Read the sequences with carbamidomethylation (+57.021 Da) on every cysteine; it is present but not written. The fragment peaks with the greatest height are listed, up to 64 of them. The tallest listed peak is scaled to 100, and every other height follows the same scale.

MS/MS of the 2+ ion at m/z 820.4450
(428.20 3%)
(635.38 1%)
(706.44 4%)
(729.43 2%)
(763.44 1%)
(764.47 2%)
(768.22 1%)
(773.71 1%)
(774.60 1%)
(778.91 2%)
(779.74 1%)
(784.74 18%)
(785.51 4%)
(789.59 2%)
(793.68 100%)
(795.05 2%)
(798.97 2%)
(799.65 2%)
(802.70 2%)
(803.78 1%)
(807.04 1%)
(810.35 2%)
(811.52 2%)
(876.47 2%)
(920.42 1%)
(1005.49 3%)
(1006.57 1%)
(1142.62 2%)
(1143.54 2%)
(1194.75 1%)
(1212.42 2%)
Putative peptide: IDGVLHEFSTIPGVR 90%
Monoisotopic mass: 1638.8730 Da
Protein: DNA-directed RNA polymerase subunit alpha (rpoA, A0A0U2WQZ9)
Location: 58-72
Taxon: Eubacterium limosum
Fragment assignments:
428.20 y4
706.44 y13++
811.52 precursor-H2O++
876.47 y8
1005.49 y9
1006.57 y9 M+1
1142.62 y10
1143.54 y10 M+1

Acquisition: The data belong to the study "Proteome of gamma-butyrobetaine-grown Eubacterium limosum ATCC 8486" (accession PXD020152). Material from Eubacterium limosum was analysed. Cells lysed (RIPA, urea/thiourea), TCA precipitated, reduced, alkylated, trypsin digested; online 2D LC (high-pH C18 in 8 fractions, then low-pH C18) on Orbitrap Fusion, data-dependent MS/MS. Sample conditions: strain: ATCC 8486; genome: CP019962.1; material: cells; treatment: gamma-butyrobetaine as growth substrate; dose: 50 mM; medium: defined anaerobic low salt medium. Protein cleavage by trypsin. The mass spectrometer was Orbitrap Fusion. Low-resolution MS/MS; allow 0.5 m/z on fragment masses.